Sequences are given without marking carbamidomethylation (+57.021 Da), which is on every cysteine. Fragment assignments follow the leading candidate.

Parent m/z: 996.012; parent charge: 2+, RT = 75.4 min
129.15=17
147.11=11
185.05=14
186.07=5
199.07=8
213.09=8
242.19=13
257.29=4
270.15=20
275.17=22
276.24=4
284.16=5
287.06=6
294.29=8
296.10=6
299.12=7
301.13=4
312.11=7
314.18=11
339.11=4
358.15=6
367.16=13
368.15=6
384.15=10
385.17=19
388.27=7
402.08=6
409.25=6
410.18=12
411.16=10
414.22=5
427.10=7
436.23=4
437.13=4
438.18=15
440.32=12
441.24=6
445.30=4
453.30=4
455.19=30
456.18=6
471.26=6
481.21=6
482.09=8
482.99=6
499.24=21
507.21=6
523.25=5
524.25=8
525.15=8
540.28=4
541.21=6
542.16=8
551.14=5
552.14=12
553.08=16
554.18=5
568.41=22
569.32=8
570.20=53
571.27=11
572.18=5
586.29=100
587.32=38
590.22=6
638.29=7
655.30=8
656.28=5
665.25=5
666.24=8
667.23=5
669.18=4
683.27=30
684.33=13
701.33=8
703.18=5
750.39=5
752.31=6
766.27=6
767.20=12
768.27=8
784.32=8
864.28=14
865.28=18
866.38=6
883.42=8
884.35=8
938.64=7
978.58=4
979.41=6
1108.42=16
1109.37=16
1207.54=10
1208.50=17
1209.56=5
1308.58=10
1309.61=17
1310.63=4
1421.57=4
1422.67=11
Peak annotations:
y1: 147.11
y2: 275.17
y3: 388.27
y5: 586.29
y6: 701.33
y7: 864.28
y9: 1108.42
y10: 1207.54
y11: 1308.58
y17^2: 938.64
b2: 213.09
b3: 270.15
b4: 385.17
b5: 499.24
b6: 570.20
b7: 683.27
b8: 784.32
b9: 883.42
y1-18: 129.15
y2-18: 257.29
y5-18: 568.41
b4-18: 367.16
b5-18: 481.21
b5-17: 482.09
b6-18: 552.14
b6-17: 553.08
b7-18: 665.25
b7-17: 666.24
b8-18: 766.27
b8-17: 767.20
b9-18: 865.28
b10-17: 979.41
a2: 185.05
a3: 242.19
a6: 542.16
a7: 655.30
b6-17 isotope: 554.18
y5-18 isotope: 569.32
b6 isotope: 571.27
y5 isotope: 587.32
b7 isotope: 684.33
Assignment: DPGDNALTVIMYDPTIKK
Confidence: 0.99
Modifications: none | Formula: C88H143N21O29S | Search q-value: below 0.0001 | Source protein: Uncharacterized protein (SPN3US_0182, G5DES5) | Position in protein: 110-127 | Precursor neutral mass: 1990.009 Da

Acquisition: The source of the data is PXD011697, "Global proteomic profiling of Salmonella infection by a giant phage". Species of origin: Salmonella phage SPN3US. Conditions of this sample: material: cells; medium: M9CA medium with glucose. Digestion: trypsin. Spectrometer: Orbitrap Fusion Lumos. Fragments were measured at unit resolution, so match them within 0.5 m/z.